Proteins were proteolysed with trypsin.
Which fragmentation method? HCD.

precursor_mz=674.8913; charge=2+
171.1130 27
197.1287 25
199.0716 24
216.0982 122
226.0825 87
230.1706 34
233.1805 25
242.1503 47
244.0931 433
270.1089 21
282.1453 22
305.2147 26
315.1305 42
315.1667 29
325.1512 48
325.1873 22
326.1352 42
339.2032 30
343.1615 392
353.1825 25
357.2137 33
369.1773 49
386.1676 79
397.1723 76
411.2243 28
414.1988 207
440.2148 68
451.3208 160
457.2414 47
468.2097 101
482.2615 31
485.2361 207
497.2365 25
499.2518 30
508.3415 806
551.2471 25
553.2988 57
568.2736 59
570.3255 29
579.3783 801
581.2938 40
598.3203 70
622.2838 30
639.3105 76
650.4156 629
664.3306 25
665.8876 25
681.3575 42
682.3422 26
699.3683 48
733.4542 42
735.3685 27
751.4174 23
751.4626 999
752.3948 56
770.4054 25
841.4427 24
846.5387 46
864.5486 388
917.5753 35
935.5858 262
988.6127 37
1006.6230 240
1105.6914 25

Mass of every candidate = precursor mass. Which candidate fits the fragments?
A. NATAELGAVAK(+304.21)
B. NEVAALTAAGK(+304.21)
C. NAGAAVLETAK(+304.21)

B; NEVAALTAAGK(+304.21).

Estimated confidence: 99%
Fragment assignments: 171.1130 (internal VA); 216.0982 (a_2); 226.0825 (b_2-H2O); 242.1503 (internal VAA); 244.0931 (b_2); 305.2147 (tag ion); 315.1667 (a_3); 325.1512 (b_3-H2O); 326.1352 (b_3-NH3); 343.1615 (b_3); 357.2137 (internal AALT); 397.1723 (b_4-NH3); 414.1988 (b_4); 451.3208 (y_1); 457.2414 (a_5); 468.2097 (b_5-NH3); 485.2361 (b_5); 508.3415 (y_2); 570.3255 (a_6); 579.3783 (y_3); 581.2938 (b_6-NH3); 598.3203 (b_6); 650.4156 (y_4); 665.8876 (p-H2O^2+); 681.3575 (b_7-H2O); 682.3422 (b_7-NH3); 699.3683 (b_7); 733.4542 (y_5-H2O); 751.4626 (y_5); 752.3948 (b_8-H2O); 770.4054 (b_8); 841.4427 (b_9); 846.5387 (y_6-H2O); 864.5486 (y_6); 917.5753 (y_7-H2O); 935.5858 (y_7); 988.6127 (y_8-H2O); 1006.6230 (y_8); 1105.6914 (y_9)